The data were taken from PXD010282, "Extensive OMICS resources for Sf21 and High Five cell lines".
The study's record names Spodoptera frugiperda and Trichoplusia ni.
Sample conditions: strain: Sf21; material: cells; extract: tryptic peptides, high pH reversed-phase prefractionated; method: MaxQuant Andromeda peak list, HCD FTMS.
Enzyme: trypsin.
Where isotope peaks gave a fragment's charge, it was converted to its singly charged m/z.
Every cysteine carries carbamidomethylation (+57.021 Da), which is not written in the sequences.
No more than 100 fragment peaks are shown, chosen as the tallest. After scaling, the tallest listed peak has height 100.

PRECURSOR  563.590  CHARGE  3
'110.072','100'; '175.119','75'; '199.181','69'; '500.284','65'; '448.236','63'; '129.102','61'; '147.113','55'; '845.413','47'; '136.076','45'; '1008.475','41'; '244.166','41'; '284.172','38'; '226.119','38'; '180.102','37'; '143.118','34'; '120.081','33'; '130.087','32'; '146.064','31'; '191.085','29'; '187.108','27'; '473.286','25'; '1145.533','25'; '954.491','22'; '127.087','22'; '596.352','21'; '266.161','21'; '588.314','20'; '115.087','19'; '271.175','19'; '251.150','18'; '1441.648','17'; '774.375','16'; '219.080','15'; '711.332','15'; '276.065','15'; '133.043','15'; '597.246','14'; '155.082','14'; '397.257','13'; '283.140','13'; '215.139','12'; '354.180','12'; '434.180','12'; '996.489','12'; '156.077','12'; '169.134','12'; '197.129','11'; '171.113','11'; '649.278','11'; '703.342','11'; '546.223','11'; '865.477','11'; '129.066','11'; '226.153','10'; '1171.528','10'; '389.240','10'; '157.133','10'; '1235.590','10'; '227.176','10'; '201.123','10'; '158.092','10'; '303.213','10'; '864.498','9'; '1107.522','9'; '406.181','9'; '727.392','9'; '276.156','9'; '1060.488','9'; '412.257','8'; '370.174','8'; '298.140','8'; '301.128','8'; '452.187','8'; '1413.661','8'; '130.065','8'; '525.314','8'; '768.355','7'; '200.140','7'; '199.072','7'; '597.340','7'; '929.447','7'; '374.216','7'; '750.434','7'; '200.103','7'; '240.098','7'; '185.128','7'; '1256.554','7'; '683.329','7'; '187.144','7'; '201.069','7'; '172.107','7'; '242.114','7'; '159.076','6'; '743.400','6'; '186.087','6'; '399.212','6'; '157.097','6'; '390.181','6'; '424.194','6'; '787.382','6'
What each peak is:
147.11 → y1
284.17 → y2
397.26 → y3
525.31 → y4
596.35 → y5
929.45 → y8
1060.49 → y9
1413.66 → y12
219.08 → b2
129.10 → y1-H2O
130.09 → y1-NH3
266.16 → y2-H2O
996.49 → y9-CH4SO
1171.53 → y10-NH3
201.07 → b2-H2O
191.09 → a2
110.07 → Imm-H
Peptide call: MSGPQQMDAM[+15.9949]AQLHK
How sure: 70%
Other contenders: MSGPQQM[+15.9949]DAMAQLHK, 30%
Localization is not certain.
Measured neutral mass: 1687.748 Da